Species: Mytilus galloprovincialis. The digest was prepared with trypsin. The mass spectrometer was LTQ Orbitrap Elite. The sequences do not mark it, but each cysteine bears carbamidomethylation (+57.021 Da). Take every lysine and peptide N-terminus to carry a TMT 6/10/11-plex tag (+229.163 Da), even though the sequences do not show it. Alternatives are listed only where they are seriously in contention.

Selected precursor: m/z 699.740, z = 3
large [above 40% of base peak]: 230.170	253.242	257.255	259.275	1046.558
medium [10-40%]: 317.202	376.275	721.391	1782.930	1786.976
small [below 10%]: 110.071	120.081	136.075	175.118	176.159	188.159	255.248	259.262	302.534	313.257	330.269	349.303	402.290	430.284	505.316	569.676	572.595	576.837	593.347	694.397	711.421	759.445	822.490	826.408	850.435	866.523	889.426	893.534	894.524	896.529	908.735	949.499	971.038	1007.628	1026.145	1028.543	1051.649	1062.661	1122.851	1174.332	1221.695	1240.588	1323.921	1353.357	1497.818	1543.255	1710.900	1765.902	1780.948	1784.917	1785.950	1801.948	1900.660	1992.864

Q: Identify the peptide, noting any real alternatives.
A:
1. SIYTKPVESEEK: 99%

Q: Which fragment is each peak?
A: [(376.28, "y1"), (505.32, "y2"), (721.39, "y4"), (850.44, "y5"), (949.50, "y6"), (1046.56, "y7"), (317.20, "b1"), (430.28, "b2"), (593.35, "b3"), (694.40, "b4"), (1051.65, "b5"), (1028.54, "y7-H2O"), (402.29, "a2"), (136.08, "Y immonium"), (230.17, "tag ion")]